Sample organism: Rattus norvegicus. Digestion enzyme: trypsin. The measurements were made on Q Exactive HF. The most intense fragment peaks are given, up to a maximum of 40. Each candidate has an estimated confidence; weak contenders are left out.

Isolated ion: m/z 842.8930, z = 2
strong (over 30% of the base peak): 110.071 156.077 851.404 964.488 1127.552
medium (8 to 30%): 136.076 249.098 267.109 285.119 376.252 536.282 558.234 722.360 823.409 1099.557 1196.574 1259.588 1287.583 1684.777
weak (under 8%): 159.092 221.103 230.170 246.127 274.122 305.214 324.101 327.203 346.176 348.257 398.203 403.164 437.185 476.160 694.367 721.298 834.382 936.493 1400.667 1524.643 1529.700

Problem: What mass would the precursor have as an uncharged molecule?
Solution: 1683.771 Da, found by subtracting 1.00728 from the m/z and multiplying the difference by 2.

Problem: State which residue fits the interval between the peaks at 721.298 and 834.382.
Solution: That is a gap of 113.084, so it matches leucine or isoleucine (L/I) (residue mass 113.084).

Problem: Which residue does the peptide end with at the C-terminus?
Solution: Histidine (H).

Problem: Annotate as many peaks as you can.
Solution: 156.08: y1, 285.12: y2, 398.20: y3, 558.23: y4, 721.30: y5, 834.38: y6, 376.25: b1, 536.28: b2, 722.36: b3, 851.40: b4, 964.49: b5, 1127.55: b6, 1287.58: b7, 1400.67: b8, 1529.70: b9, 267.11: y2-H2O, 348.26: a1, 694.37: a3, 823.41: a4, 936.49: a5, 1099.56: a6, 1259.59: a7, 1684.78: precursor, 246.13: internal C(cam)L-CO, 274.12: internal C(cam)L, 324.10: internal YC(cam), 403.16: internal C(cam)LE, 437.19: internal LYC(cam), 476.16: internal C(cam)WE, 110.07: H immonium, 136.08: Y immonium, 159.09: W immonium, 305.21: tag ion

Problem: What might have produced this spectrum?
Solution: (tmtpro)-AC(cam)WELYC(cam)LEH (99%)

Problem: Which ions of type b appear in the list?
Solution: b1, b2, b3, b4, b5, b6, b7, b8 and b9.

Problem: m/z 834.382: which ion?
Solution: The ion y6 accounts for m/z 834.382: the last 6 residues (LYCLEH), charge 1+.